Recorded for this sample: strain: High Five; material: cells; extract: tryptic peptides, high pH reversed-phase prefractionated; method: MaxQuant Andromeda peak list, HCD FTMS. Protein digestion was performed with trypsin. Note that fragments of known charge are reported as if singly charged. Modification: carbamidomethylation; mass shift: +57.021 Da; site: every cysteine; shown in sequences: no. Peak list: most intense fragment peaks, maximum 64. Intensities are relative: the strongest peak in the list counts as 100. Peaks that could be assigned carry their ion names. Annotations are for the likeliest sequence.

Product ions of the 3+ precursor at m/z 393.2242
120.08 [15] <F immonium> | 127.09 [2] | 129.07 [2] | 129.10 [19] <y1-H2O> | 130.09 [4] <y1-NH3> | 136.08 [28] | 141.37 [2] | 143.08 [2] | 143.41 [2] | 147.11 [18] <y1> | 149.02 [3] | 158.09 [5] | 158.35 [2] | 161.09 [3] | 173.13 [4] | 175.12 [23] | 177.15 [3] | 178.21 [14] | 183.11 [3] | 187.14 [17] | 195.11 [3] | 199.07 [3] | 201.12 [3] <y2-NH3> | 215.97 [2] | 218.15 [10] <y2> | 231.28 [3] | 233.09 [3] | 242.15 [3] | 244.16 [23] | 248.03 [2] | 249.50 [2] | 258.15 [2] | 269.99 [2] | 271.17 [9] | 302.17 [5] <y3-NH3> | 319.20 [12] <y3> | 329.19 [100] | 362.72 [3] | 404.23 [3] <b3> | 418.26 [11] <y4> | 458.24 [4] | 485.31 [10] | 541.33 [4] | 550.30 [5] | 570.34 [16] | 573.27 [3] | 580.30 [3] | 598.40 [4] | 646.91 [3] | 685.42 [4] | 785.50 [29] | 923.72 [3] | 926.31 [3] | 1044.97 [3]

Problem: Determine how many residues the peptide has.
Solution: Its length is 10 residues.

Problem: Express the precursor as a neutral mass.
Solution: The calculation (m/z − 1.00728) × 3 returns 1176.651 Da.

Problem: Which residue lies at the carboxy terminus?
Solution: Lysine, written K.

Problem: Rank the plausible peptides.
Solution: KFQEQVVTAK
Confidence: 0.99
Runners-up: none in contention

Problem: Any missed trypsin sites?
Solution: 1, on the C-terminal side of K1.